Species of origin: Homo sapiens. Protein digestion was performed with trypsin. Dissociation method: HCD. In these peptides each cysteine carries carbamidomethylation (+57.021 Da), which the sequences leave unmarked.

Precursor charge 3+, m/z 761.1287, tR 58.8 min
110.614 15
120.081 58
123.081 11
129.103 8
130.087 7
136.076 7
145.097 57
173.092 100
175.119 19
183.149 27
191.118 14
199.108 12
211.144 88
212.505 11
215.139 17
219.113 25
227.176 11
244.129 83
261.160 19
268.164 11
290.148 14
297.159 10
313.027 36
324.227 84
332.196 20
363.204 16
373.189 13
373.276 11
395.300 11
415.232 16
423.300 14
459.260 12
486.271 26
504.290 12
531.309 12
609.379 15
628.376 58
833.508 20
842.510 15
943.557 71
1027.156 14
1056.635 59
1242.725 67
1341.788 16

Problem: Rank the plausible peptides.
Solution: TAAFLIPLLVWITTLPKIDR
Chance of being right: 99%

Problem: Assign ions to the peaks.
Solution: 173.092 b2 | 211.144 int. IP | 324.227 int. LIP | 244.129 b3 | 943.557 y8 | 1242.725 y10 | 1056.635 y9 | 628.376 y5 | 120.081 F immonium | 145.097 a2 | 183.149 int. IP-CO | 486.271 b5-H2O | 219.113 int. AF | 332.196 int. AFL | 175.119 y1 | 261.160 int. FL | 215.139 int. IT | 1341.788 y11 | 609.379 int. PLLVW | 842.510 y7 | 423.300 int. PLLV | 191.118 int. AF-CO | 290.148 y2 | 373.189 b4-H2O | 227.176 int. LI

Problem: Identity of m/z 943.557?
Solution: The peak at m/z 943.557 comes from y8, that is, the last 8 residues (TTLPKIDR), charge 1+.

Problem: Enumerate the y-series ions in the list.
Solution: y1, y2, y5, y7, y8, y9, y10 and y11.

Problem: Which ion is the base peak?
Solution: The annotation at m/z 173.092 is b2, which stands for the first 2 residues (TA), charge 1+.